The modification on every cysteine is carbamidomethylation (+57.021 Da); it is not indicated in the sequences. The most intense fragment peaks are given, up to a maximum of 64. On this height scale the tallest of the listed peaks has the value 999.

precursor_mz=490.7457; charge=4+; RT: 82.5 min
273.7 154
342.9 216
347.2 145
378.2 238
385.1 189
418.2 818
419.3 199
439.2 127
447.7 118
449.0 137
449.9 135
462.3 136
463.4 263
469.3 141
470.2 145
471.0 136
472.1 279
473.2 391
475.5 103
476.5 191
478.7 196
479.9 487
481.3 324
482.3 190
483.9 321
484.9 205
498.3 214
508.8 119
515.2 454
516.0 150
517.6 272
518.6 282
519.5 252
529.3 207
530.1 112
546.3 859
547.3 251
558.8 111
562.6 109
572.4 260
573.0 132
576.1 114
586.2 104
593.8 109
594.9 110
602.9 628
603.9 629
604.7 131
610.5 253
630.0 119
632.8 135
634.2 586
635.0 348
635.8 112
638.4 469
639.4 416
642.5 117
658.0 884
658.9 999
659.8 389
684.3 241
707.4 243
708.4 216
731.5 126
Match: DTNGENIAESLVAEGLATR, about even
Precursor neutral mass: 1958.954 Da
Ions assigned: 658.0 b13++ | 473.2 b9++ | 347.2 y3+ | 508.8 y10++

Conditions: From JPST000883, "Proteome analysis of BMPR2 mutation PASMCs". The biological material was derived from Mus musculus. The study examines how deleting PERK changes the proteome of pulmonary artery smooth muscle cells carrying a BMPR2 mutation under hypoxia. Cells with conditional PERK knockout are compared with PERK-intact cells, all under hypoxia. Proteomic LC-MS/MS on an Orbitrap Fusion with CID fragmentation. Sample details: material: pulmonary artery smooth muscle cells; genotype: BMPR2 mutant, PERK conditional knockout; treatment: hypoxia. Enzymatic digestion was performed using trypsin. The experiment used Orbitrap Fusion ETD as its mass spectrometer. Fragment masses are of low resolution, good to about 0.5 m/z.